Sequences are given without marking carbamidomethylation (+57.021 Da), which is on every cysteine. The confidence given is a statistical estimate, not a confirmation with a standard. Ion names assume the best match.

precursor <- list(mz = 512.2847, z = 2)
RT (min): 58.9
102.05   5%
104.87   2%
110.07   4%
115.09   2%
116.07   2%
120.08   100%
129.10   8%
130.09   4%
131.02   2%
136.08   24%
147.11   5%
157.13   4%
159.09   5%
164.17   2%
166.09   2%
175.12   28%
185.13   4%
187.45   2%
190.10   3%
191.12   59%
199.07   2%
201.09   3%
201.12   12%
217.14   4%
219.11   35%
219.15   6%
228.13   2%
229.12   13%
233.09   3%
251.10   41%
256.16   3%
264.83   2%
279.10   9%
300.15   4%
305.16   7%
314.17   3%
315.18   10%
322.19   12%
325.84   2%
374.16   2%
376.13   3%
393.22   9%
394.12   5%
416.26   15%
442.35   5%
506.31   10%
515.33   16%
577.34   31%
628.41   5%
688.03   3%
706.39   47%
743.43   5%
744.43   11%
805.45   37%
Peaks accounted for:
y1	175.12
y2	322.19
y3	393.22
y4	506.31
y5	577.34
y6	706.39
y7	805.45
b2	219.11
y2-17	305.16
a2	191.12
int. AL-28	157.13
int. AL	185.13
int. EA	201.09
int. VE-28	201.12
int. VE	229.12
int. ALA	256.16
int. VEA	300.15
int. EAL	314.17
imm(E)	102.05
imm(F)	120.08
Rank 1: AFVEALAFR
P(correct): 99%
Modified residues: none
Elemental formula: C49H74N12O12
Theoretical neutral mass: 1022.5549 Da
Explained intensity: 66%
Bond coverage: 7 of 8

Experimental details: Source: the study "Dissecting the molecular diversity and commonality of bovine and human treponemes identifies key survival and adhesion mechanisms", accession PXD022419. Protease for the digest: trypsin. Mass spectrometer used: Q Exactive.